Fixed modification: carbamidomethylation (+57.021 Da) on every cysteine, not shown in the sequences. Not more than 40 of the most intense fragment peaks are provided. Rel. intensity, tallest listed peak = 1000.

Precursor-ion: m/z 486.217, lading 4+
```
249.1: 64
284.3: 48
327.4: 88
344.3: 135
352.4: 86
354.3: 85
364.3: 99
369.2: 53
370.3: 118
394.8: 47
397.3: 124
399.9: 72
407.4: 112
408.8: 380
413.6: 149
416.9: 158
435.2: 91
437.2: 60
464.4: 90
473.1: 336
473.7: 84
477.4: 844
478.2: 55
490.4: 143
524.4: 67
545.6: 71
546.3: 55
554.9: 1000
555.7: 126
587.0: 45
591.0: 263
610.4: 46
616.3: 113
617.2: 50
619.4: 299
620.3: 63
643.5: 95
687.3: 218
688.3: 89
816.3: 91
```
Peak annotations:
mz,ion
352.4,y_5²⁺
354.3,b_4-H2O
370.3,y_8³⁺
408.8,b_8-H2O²⁺
413.6,y_9³⁺
416.9,y_6²⁺
435.2,y_3
437.2,y_10³⁺
473.1,b_9-H2O²⁺
490.4,y_7²⁺
524.4,y_12³⁺
554.9,y_8²⁺
610.4,y_9-H2O²⁺
616.3,b_6-H2O
619.4,y_9²⁺
687.3,b_7-H2O
816.3,b_8-H2O
ID: EGGKFDAEEFEMHPYR
Estimated confidence: 0.99
Explained intensity: 55% | Cleavages seen: 8 of 15 | Species: Magallana gigas | Residues the ladder does not order: E1-K4, F5-D6, M12-H13, P14-R16

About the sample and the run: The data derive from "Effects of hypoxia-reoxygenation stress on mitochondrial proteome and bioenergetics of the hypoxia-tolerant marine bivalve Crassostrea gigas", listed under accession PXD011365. Sample source (organism): Magallana gigas. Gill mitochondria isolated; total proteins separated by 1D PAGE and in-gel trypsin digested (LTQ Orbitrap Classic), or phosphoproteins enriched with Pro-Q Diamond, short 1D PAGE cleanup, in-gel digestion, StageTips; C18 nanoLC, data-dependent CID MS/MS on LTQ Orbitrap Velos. Sample conditions: material: gill mitochondria; extract: phosphoprotein-enriched mitochondrial proteins. The proteins underwent trypsin digestion. Fragment m/z values are accurate only to about 0.5.